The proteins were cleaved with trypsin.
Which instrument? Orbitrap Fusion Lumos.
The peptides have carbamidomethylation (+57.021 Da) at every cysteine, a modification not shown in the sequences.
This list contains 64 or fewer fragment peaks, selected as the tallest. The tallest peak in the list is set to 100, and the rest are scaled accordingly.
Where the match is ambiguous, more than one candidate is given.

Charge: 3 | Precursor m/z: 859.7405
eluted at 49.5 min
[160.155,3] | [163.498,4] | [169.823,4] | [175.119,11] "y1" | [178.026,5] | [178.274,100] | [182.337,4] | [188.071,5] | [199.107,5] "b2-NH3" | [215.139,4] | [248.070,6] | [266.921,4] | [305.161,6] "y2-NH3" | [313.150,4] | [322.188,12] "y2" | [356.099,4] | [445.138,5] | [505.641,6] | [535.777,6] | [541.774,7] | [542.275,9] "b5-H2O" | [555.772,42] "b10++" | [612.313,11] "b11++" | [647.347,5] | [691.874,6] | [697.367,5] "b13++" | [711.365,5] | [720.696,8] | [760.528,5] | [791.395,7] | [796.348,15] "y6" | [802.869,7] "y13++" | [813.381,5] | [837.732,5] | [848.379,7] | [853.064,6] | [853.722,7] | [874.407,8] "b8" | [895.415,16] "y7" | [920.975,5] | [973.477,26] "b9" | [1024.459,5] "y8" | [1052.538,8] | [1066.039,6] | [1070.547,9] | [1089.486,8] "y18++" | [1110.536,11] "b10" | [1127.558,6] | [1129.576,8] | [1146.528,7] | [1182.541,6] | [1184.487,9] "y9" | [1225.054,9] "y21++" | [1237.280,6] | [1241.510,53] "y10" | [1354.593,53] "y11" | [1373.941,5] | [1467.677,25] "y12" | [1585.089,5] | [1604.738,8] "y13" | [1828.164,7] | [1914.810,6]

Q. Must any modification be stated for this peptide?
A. Nope.

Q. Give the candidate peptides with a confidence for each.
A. KSALCGEQVHILGCEVSEEEFR
ID confidence: 99%

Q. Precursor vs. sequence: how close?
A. The error is -0.1 ppm relative to the theoretical m/z of 859.7406.

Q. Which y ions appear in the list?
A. y1, y2, y6, y7, y8, y9, y10, y11, y12, y13, y18 and y21.

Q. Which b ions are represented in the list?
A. b8, b9, b10, b11 and b13.

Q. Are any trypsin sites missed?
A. Total missed: 1 (after K1).